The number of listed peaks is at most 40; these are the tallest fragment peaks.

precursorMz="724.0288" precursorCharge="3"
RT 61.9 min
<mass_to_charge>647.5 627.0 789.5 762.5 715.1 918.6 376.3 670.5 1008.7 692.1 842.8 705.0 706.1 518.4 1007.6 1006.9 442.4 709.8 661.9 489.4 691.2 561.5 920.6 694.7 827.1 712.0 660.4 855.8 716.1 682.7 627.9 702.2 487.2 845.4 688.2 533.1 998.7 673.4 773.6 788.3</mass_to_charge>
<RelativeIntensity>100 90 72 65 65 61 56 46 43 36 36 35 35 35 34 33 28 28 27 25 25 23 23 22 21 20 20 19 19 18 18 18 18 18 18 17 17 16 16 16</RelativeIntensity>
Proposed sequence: (tmt)-TETVEEPLEEDEAAK(tmt) and a sodium ion in place of a proton (+21.982 Da), position not fixed by the fragments (probable)
Species: Mus musculus
Identified fragments:
y1: 376.3
b2-H2O: 442.4
y3: 518.4
b3: 561.5
y9^2: 627.0
y4: 647.5
b4: 660.4
b10^2: 705.0
y5: 762.5
b5: 789.5
b12^2: 827.1
b6: 918.6
y14^2: 920.6

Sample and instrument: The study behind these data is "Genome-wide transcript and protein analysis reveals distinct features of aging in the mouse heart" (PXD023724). The biological material was derived from Mus musculus. Experimental condition: strain: Diversity Outbred; material: heart; mixed in run: 10 mice of ages 6, 12 and 18 months, both sexes. Digestion protease: trypsin. Instrument: Orbitrap Fusion (fragmentation by CID). Fragments were measured at unit resolution, so match them within 0.5 m/z.